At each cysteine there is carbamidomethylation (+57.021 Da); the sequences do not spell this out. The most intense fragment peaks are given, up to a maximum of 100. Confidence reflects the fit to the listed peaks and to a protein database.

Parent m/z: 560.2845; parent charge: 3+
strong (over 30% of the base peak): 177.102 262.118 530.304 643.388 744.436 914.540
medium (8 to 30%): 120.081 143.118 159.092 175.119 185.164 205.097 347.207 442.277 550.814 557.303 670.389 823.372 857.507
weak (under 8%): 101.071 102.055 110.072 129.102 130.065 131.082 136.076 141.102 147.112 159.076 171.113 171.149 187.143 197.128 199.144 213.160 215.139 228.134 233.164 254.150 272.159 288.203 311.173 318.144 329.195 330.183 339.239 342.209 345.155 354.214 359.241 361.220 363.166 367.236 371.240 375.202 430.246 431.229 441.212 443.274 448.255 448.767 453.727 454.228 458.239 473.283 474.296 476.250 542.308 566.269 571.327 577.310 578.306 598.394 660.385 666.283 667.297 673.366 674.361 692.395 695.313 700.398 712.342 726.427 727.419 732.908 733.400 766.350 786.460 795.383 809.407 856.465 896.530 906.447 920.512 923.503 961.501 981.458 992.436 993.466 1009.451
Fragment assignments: y1 +R = 175.119, y3 +PV = 371.240, y4 +A = 442.277, y5 +D = 557.303, y6 +I = 670.389, y7 +W = 856.465, b4 = 566.269, b5 +E = 695.313, b6 +Q = 823.372, b7 +W = 1009.451, y3-NH3 = 354.214, a7 = 981.458, imm Q = 101.071, imm E = 102.055, imm F = 120.081, imm W = 159.092
Proposed peptides:
- RFFDEQWIDAPVR	99%
Modifications: none | Bond coverage: 8 of 12 | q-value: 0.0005 | Precursor neutral mass: 1677.832 Da
Likely also present: GFGLTLGNALR/2 at m/z 559.82, with b2 = 205.097, b3 = 262.118, y2 = 288.203, y3 = 359.241, b4 = 375.202, y4 = 473.283, b5 = 476.250, y5 = 530.304, y6 = 643.388, y7 = 744.436, y9 = 914.540

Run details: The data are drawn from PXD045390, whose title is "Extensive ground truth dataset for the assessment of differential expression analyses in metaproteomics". The digesting enzyme was trypsin. Acquisition details: instrument Orbitrap Exploris 480, fragmentation HCD.